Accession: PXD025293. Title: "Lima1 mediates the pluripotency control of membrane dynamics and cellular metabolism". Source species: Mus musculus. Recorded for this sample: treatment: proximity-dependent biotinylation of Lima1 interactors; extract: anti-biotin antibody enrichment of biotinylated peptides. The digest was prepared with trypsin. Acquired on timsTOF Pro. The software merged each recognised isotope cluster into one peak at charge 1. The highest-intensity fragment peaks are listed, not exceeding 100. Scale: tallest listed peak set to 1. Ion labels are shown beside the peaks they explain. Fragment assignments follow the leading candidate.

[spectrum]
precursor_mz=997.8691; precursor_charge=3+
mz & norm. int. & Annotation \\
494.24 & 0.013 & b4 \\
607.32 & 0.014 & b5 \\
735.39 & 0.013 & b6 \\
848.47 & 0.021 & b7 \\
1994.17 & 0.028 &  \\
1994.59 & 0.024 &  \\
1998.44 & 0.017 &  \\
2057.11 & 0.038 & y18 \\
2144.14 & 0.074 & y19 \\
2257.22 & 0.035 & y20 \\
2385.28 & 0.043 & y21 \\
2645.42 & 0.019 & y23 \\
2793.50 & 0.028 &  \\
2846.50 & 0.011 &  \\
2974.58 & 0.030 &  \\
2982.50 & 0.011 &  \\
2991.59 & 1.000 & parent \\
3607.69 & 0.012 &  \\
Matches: {"AQFFLQLSPSHYALLHYHHGAVTLLK": "60%"}